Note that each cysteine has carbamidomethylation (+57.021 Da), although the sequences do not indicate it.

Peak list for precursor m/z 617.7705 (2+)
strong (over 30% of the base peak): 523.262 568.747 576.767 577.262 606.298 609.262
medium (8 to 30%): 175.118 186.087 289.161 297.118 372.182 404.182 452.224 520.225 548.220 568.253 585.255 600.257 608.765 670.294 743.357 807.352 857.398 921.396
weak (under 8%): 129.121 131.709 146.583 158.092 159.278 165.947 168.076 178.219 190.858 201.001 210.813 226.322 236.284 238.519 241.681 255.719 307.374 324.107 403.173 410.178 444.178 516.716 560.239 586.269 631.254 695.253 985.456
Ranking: {"QGQNHM(+15.99)AYNR": "confident, 99%"}
PTMs: oxidation on M6; Chemical formula: C49H75N19O17S; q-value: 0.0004; Source protein: 4Fe-4S ferredoxin, iron-sulfur binding domain protein (Fjoh_1635, A5FJF2); Order not fixed by the main ion series: Q1-G2
Assignments:
175.118  y1 +R
289.161  y2 +N
452.224  y3 +Y
523.262  y4 +A
670.294  y5 +M(+15.99)
807.352  y6 +H
404.182  y6²⁺
921.396  y7 +N
186.087  b2 +QG
606.298  y5-CH4SO
743.357  y6-CH4SO
372.182  y6-CH4SO²⁺
857.398  y7-CH4SO
985.456  y8-CH4SO
516.716  y8-NH3²⁺
168.076  b2-H2O
297.118  b3-NH3
410.178  b4-H2O
548.220  b5-NH3
695.253  b6-NH3
158.092  a2
608.765  parent-H2O²⁺
609.262  parent-NH3²⁺

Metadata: The specimen is from Flavobacterium johnsoniae UW101. Sample conditions: strain: UW101; extract: SDS-PAGE gel bands, trypsin digest. Digestion was done with trypsin. Mass spectrometer used: Orbitrap Fusion Lumos.